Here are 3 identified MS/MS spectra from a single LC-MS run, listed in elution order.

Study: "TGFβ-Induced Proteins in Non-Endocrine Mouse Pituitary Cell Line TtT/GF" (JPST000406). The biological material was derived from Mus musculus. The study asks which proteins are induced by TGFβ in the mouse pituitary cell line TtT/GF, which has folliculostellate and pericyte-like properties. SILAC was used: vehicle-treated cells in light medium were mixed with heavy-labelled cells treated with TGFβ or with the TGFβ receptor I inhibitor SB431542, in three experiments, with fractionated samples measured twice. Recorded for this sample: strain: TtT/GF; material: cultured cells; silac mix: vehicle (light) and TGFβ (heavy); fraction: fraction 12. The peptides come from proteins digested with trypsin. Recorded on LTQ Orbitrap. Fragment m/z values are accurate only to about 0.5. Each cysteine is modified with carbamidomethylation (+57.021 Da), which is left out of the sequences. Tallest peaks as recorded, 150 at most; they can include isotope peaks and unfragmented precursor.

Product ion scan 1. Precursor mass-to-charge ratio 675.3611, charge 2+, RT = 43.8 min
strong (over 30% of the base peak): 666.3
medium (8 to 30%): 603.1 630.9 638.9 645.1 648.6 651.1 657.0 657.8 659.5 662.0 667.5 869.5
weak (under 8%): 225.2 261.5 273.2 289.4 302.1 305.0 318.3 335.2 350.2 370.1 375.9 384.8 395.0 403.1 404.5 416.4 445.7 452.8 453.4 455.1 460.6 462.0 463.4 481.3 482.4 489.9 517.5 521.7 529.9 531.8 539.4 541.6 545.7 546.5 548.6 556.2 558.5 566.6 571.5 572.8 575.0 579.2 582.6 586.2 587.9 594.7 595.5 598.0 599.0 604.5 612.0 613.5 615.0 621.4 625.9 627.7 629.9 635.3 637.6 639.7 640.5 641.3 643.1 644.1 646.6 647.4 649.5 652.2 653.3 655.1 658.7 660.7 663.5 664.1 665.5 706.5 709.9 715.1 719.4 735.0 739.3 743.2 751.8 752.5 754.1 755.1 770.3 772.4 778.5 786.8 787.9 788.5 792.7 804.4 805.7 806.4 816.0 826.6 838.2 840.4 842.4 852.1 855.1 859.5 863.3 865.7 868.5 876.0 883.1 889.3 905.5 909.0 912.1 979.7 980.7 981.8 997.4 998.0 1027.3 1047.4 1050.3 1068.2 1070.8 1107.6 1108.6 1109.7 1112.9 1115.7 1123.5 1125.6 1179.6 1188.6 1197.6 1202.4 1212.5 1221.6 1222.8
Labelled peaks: b2 (225.2); b3-H2O (335.2); b4 (481.3); b4 M+1 (482.4); y4 (546.5); y5 (659.5); p-H2O++ (666.3); y6 (772.4); b7 (804.4); y7 (869.5); y8-NH3 (980.7); y8-NH3 M+1 (981.8); y9-H2O (1107.6); y9 (1125.6); b10-H2O (1179.6); b10 (1197.6)
Putative IDs:
1) HSQQPLITYEK[+6.0201]	0.99
Modifications: a heavy SILAC label on K11 | Calculated mass: 1348.7082 Da | Precursor mass error: -0.4 ppm | Intensity explained: 29% | Neutral mass: 1348.708 Da | Residues whose order the peaks leave open: H1-S2, T8-E10

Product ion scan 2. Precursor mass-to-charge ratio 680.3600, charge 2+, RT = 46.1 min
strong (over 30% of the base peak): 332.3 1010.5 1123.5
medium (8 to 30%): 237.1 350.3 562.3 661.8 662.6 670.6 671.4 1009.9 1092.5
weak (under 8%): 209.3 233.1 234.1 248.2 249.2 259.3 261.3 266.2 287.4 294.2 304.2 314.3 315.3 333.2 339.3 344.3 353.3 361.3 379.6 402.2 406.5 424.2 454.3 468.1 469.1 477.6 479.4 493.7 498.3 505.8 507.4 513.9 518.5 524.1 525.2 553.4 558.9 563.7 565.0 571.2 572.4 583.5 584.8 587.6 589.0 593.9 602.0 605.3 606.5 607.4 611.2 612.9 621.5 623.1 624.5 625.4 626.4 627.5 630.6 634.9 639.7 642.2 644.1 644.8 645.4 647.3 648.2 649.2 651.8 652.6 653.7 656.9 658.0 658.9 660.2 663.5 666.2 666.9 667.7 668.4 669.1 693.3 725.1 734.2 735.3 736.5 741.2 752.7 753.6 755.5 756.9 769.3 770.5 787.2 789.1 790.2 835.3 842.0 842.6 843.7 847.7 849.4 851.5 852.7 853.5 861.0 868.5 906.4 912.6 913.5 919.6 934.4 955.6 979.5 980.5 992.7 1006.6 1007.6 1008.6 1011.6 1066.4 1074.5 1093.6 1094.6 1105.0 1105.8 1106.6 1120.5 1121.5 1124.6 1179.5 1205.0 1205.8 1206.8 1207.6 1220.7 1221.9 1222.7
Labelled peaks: a2 (209.3); b2 (237.1); b3-H2O (332.3); b3 (350.3); y9++ (505.8); y10-H2O++ (553.4); y10++ (562.3); y5 (626.4); y5 M+1 (627.5); y8 (913.5); y9 (1010.5); y9 M+1 (1011.6); y10 (1123.5); y10 M+1 (1124.6); y11 (1222.7)
Putative IDs:
1) HVLPASETACLR[+6.0201]	0.99
Modifications: a heavy SILAC label on R12 | Calculated mass: 1358.7072 Da | Precursor mass error: -1.3 ppm | Intensity explained: 56% | Neutral mass: 1358.705 Da | Residues whose order the peaks leave open: A5-E7, T8-R12

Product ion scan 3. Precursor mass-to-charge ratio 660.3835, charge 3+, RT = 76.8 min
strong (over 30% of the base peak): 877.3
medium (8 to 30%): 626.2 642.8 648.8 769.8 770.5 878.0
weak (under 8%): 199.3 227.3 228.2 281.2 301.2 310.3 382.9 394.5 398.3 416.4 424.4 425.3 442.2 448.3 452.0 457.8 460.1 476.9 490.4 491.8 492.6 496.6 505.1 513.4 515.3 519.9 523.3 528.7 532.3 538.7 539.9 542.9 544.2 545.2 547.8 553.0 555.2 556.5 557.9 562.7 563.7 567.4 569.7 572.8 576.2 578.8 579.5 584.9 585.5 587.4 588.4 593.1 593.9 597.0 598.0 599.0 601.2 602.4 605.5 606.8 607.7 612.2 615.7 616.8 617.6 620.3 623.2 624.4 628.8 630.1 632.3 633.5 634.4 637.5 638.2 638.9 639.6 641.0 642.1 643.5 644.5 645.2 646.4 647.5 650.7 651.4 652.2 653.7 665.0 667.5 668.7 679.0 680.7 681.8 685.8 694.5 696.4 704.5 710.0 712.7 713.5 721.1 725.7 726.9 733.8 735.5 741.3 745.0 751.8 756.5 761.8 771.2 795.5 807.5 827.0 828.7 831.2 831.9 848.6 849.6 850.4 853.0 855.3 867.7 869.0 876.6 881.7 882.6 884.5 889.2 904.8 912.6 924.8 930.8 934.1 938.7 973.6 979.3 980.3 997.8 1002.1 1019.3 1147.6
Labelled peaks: b2 (227.3); y9++ (584.9); y10++ (648.8); y12++ (769.8); y7 (848.6); y7 M+1 (849.6); y14++ (877.3)
Putative IDs:
1) LITINQQWK[+6.0201]PVEELQK[+6.0201]	0.99
Modifications: a heavy SILAC label on K9 and a heavy SILAC label on K16 | Calculated mass: 1978.1290 Da | Precursor mass error: -0.2 ppm | Intensity explained: 35% | Neutral mass: 1978.129 Da | Residues whose order the peaks leave open: T3-I4, N5-Q6, W8-K9, P10-K16